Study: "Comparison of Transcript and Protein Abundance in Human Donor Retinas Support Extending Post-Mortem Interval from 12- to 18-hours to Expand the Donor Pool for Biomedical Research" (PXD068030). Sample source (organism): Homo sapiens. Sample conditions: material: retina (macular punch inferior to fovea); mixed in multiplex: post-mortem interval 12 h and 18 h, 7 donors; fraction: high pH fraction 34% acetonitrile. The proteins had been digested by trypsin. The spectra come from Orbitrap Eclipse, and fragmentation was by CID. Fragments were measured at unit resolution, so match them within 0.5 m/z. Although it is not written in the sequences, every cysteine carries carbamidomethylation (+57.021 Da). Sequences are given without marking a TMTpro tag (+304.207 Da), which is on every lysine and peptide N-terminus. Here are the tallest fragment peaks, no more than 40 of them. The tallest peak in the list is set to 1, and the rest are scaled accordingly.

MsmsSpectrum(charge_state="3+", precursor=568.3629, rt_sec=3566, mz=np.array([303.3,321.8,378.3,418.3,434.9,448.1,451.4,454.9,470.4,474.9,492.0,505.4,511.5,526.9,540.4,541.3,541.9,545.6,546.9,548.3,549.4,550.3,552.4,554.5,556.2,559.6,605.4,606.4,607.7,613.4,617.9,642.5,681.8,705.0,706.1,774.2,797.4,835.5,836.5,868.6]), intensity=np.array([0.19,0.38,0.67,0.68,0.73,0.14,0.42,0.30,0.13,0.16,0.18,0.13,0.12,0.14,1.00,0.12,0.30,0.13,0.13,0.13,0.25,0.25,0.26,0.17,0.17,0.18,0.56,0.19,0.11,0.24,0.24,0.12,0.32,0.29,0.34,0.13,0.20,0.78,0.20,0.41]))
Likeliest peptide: SIHILPSSIK (98%)
Modified residues: only the fixed ones | Precursor error: +1.8 ppm | Bond coverage: 6 of 9 | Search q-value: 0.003 | Species: Homo sapiens | Neutral mass: 1702.067 Da | Residues whose order the peaks leave open: S1-I2, P6-S7, S8-I9
Fragment assignments:
b3++	321.8
b4++	378.3
y5++	418.3
b5++	434.9
y1+	451.4
y6++	474.9
b2+	505.4
b7++	526.9
b9-H2O++	617.9
b3+	642.5
y5+	835.5
y5+ M+1	836.5
b5+	868.6